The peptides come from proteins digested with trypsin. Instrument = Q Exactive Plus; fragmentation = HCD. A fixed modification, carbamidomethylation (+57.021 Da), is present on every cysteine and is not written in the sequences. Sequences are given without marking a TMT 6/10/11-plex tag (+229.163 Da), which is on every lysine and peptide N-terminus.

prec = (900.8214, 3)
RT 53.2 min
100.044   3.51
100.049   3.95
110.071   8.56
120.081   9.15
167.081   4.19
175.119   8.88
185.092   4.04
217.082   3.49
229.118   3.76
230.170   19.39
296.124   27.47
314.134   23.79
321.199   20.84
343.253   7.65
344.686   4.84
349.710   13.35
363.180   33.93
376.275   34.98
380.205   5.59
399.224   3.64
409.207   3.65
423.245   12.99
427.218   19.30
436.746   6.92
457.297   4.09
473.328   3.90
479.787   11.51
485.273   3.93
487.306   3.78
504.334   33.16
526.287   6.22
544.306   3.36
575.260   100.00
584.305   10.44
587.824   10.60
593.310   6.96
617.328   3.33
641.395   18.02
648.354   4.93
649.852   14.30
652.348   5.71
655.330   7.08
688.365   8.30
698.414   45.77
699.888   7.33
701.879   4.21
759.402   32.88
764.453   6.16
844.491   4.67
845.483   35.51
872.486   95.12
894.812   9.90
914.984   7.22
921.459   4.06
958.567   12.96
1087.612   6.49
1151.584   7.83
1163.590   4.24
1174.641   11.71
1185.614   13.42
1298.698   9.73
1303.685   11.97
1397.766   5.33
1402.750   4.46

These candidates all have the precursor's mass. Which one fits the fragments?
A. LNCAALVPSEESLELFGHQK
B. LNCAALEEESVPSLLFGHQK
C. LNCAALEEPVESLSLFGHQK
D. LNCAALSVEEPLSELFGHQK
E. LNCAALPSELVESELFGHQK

Choice E, LNCAALPSELVESELFGHQK.

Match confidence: 99%
Marked peaks: 110.071 imm. H, 120.081 imm. F, 167.081 internal-PS-H2O, 185.092 internal-PS, 217.082 internal-SE, 229.118 internal-VE, 230.170 intact tag, 296.124 internal-PSE-H2O, 314.134 internal-PSE, 321.199 y3 2+, 343.253 b1, 349.710 y4 2+, 376.275 y1, 423.245 y5 2+, 427.218 internal-LPSE, 457.297 b2, 479.787 y6 2+, 487.306 y2-NH3, 504.334 y2, 526.287 internal-PSELV, 544.306 y7 2+, 587.824 y8 2+, 617.328 b3, 641.395 y3, 652.348 y9 2+, 655.330 internal-PSELVE, 688.365 b4, 698.414 y4, 701.879 y10 2+, 759.402 b5, 844.491 a6, 845.483 y5, 872.486 b6, 894.812 p-H2O 3+, 914.984 y14 2+, 958.567 y6, 1087.612 y7, 1174.641 y8, 1185.614 b9, 1298.698 b10, 1303.685 y9, 1397.766 b11, 1402.750 y10